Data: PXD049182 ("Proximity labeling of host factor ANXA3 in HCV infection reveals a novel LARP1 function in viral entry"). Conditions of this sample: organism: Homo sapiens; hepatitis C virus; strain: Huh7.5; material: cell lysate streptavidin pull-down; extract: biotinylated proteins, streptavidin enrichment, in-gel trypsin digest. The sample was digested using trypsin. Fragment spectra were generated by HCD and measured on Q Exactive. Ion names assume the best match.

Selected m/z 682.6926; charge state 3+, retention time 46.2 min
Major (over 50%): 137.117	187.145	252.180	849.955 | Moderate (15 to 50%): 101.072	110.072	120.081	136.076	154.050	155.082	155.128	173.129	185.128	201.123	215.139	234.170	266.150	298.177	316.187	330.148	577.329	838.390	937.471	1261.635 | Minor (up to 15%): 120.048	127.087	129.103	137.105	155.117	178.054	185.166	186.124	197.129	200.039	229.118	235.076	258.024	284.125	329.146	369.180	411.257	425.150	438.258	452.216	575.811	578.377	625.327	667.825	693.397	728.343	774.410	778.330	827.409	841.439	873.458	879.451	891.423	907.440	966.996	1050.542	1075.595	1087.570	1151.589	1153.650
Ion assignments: 155.128: y1+ +K(+8.01), 252.180: y2+ +P, 578.377: y5+ +VNL, 693.397: y6+ +D, 1075.595: y10+, 849.955: y16++, 966.996: y18++ +SM(+15.99), 201.123: b2+ +IS, 137.117: y1-H2O+, 234.170: y2-H2O+, 841.439: y16-NH3++, 330.148: b3-H2O+, 937.471: b18-H2O++, 173.129: a2+, 284.125: int(EGP), 329.146: int(DVN), 438.258: int(PGFK(+8.01)), 120.081: imm(F)
ID: ISM(+15.99)PGFK(+8.01)GEGPEVDVNLPK(+8.01)
Est. probability: 0.99
PTMs: oxidation on M3, a heavy SILAC label on K7 and a heavy SILAC label on K19
Chemical formula: C78[13C]12H144N18[15N]4O29S
Calculated monoisotopic mass: 2045.0474 Da
Precursor mass error: +4.2 ppm
Bonds covered: 8 of 18
Protein: Neuroblast differentiation-associated protein AHNAK (AHNAK, Q09666)
Order not shown by the fragments: P4-E9, G10-V13, V15-L17